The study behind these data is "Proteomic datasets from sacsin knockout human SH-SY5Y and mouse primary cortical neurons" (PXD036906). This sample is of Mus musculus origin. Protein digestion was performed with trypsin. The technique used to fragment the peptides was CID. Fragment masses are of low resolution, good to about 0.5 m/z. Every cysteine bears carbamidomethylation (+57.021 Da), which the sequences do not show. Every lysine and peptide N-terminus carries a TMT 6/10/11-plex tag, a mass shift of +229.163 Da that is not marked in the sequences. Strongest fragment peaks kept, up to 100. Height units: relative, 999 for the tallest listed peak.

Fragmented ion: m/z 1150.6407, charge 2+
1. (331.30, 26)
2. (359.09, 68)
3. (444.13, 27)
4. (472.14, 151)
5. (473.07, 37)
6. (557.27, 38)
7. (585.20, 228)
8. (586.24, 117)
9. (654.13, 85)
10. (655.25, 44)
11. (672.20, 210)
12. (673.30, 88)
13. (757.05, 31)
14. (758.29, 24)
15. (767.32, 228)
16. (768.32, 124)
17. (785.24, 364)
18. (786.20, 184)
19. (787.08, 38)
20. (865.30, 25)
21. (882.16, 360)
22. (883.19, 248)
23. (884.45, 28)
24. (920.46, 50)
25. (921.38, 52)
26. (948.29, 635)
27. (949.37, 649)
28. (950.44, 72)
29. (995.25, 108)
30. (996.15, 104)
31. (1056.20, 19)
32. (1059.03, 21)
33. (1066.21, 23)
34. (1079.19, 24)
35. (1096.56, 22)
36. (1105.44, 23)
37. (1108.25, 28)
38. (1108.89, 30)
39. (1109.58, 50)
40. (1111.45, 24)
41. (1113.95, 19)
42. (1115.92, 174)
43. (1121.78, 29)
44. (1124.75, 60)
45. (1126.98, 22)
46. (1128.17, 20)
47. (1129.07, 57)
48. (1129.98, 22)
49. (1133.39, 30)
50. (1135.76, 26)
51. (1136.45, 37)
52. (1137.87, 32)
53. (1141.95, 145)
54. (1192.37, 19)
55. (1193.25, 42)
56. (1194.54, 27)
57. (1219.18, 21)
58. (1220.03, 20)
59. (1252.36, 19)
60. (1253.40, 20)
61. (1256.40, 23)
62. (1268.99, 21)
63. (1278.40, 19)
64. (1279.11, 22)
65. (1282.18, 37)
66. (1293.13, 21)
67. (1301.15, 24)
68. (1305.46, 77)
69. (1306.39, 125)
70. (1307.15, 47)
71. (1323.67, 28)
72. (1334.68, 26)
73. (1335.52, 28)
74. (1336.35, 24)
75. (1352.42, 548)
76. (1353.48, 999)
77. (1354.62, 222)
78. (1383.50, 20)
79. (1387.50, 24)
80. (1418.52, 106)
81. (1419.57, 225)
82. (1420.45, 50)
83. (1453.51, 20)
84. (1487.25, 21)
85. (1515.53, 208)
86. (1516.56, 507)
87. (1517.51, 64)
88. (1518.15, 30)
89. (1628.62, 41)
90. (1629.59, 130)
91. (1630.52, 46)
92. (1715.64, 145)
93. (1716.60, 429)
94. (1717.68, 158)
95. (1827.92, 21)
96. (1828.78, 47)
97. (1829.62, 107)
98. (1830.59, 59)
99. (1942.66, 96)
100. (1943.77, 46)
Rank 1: ELISLYPFLLPTSSSFTR, 99%
Formula: C106[13C]4H171N22[15N]O30; Intensity explained: 43%; Bond coverage: 9 of 17; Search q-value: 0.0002; Protein match: Transforming growth factor-beta receptor-associated protein 1 (Tgfbrap1, Q3UR70); Taxon: Mus musculus; Precursor neutral mass: 2299.267 Da
Interpreted peaks: 359.09 b1, 444.13 a2, 472.14 b2, 473.07 b2 iso1, 557.27 a3, 585.20 b3, 586.24 b3 iso1, 654.13 b4-H2O, 655.25 b4-H2O iso1, 672.20 b4, 673.30 b4 iso1, 767.32 b5-H2O, 768.32 b5-H2O iso1, 785.24 b5 or y7, 882.16 y8, 883.19 y8 iso1, 920.46 a6, 948.29 b6, 995.25 y9, 1192.37 b8, 1305.46 b9, 1335.52 y12-NH3, 1336.35 y12-NH3 iso1, 1352.42 y12, 1418.52 b10, 1515.53 y13, 1628.62 y14, 1715.64 y15, 1828.78 y16